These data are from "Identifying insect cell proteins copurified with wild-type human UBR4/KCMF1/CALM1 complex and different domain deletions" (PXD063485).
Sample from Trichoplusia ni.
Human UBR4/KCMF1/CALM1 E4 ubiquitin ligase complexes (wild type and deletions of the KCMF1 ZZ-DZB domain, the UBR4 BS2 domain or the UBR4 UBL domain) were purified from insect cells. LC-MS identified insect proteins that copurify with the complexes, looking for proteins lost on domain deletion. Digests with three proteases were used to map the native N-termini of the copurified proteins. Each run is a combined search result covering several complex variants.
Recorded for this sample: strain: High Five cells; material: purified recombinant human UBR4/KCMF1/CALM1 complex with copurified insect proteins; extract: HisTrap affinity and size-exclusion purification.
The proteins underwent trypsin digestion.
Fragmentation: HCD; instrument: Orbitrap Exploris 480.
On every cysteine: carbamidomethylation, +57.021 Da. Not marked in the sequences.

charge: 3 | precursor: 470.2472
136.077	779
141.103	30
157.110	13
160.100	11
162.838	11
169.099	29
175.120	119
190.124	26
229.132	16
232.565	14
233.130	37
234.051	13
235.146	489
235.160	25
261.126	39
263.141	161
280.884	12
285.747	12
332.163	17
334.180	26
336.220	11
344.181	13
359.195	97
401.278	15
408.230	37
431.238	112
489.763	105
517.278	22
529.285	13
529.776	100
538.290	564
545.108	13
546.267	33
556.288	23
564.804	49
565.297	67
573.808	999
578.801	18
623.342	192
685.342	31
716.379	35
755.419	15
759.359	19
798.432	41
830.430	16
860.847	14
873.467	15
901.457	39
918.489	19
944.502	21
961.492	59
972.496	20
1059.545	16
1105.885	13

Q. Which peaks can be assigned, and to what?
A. 175.120 (y1), 431.238 (y5), 546.267 (y6), 408.230 (y8++), 538.290 (y10++), 359.195 (y10+++), 573.808 (y11++), 623.342 (y12++), 263.141 (b2), 334.180 (b3), 489.763 (b8++), 157.110 (y1-H2O), 229.132 (y2-NH3), 685.342 (y7-NH3), 798.432 (y8-NH3), 529.285 (y10-H2O++), 529.776 (y10-NH3++), 564.804 (y11-H2O++), 565.297 (y11-NH3++), 961.492 (b8-NH3), 235.146 (a2), 141.103 (int AP-CO), 169.099 (int AP), 233.130 (int PY-CO), 261.126 (int PY), 332.163 (int APY), 136.077 (immonium Y)

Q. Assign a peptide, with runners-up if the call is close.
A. YVAPYLRDGGAAR
Chance of being right: 99%
Alternatives: nothing close